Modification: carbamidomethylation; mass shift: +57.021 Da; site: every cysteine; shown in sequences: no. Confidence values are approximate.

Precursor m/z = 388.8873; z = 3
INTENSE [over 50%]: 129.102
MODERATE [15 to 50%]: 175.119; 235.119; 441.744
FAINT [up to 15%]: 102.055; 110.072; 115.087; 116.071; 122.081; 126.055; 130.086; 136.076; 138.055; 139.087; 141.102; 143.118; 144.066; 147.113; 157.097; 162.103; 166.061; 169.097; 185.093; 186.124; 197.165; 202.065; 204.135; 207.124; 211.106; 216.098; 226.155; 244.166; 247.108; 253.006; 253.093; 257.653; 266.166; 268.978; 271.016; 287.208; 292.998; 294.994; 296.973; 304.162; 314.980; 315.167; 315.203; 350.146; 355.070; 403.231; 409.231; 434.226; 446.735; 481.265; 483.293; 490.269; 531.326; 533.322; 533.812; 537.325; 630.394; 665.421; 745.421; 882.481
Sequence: GKPHDVKVER
Estimated probability: 99%
Molecular formula: C50H85N17O15
Calculated monoisotopic mass: 1163.6411 Da
Share of listed intensity explained: 33%
Bond coverage: 8 of 9
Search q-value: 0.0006
Observed mass: 1163.640 Da
Peak identities:
immonium E 102.055
immonium H 110.072
b2-NH3 169.097
y1 175.119
b2 186.124
y4-NH3(2+) 257.653
y4(2+) 266.166
y2 304.162
int. PHD 350.146
y3 403.231
y7(2+) 441.744
y8-H2O(2+) 481.265
y8(2+) 490.269
y4 531.326
y5 630.394
y6 745.421
y7 882.481

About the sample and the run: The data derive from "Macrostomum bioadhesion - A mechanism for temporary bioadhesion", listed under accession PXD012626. Sampled organism(s): Macrostomum lignano. Recorded for this sample: strain: DV1. The proteins had been digested by trypsin. Peptides were fragmented with HCD and the spectra were recorded on Q Exactive.